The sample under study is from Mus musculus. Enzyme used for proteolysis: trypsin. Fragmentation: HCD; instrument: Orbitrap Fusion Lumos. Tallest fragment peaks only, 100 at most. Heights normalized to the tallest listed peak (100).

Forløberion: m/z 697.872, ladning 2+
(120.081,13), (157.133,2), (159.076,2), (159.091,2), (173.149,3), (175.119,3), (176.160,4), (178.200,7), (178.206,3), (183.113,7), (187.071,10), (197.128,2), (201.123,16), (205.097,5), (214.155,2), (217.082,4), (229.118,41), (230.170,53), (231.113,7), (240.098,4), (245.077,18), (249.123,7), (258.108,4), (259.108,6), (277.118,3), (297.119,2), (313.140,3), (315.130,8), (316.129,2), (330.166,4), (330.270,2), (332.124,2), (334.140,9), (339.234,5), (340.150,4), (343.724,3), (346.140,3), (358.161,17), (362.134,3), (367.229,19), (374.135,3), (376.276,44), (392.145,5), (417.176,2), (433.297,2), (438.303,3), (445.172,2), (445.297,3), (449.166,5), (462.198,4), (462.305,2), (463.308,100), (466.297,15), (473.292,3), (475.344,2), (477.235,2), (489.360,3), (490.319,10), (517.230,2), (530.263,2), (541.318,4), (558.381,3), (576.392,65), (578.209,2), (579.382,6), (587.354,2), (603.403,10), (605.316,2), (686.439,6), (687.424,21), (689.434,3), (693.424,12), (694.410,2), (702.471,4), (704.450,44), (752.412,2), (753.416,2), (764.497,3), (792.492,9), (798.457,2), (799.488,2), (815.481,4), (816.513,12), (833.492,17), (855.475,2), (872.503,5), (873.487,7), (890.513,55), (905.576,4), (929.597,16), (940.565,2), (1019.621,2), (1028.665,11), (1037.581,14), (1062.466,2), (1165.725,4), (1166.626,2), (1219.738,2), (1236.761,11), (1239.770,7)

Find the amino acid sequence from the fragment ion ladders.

At charge 2+, a precursor m/z of 697.872 gives a neutral mass of 1393.729 Da.

y series from the C-terminal end, starting value H2O + H+ (19.018):
y1 376.276: +357.258 = K(+229.16)
y2 463.308: +87.032 = S
y3 576.392: +113.084 = L/I
y4 704.450: +128.058 = Q
y5 833.492: +129.042 = E
y6 890.513: +57.021 = G
y7 1037.581: +147.068 = F
y8 1166.626: +129.045 = E
Spacing between the final y ion and MH+: 228.11 = a gap that may be D + L/I, or E + V, or M + P (this step gives no order)

From a start of one proton (1.007), the b ions read from the N-terminal end:
b2 229.118: +228.111 = a gap that may be D + L/I, or E + V, or M + P (this step gives no order)
b3 358.161: +129.043 = E

Result: [228.111]EFGEQLSK(+229.16), incomplete where a mass is shown. I and L are not distinguished.

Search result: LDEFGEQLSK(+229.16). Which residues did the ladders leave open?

LD weighs 228.111, for the gap of 228.111.
Peptide mass: 1393.729 Da (calculated).

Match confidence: 99%
Peak assignments:
- 463.31: y(2)
- 576.39: y(3)
- 890.51: y(6)
- 230.17: cleaved tag
- 704.45: y(4)
- 376.28: y(1)
- 229.12: b(2)
- 687.42: y(4)-NH3
- 245.08: int. DE
- 833.49: y(5)
- 358.16: b(3)
- 201.12: a(2)
- 1037.58: y(7)
- 120.08: immonium F
- 187.07: int. GE
- 334.14: int. EFG
- 315.13: int. GEQ
- 873.49: y(6)-NH3
- 249.12: int. EF-CO
- 259.11: int. EF-H2O
- 686.44: y(4)-H2O
- 872.50: y(6)-H2O
- 205.10: int. FG
- 392.15: int. DEF
- 449.17: int. DEFG
- 258.11: int. EQ
- 815.48: y(5)-H2O
- 340.15: b(3)-H2O
- 217.08: int. DE-CO
- 330.17: a(3)
- 240.10: int. EQ-H2O
- 462.20: int. FGEQ
- 277.12: int. EF
- 374.14: int. DEF-H2O
- 558.38: y(3)-H2O
- 445.30: y(2)-H2O
- 297.12: int. GEQ-H2O
- 1166.63: y(8)
- 316.13: int. EFG-H2O
- 159.08: int. GE-CO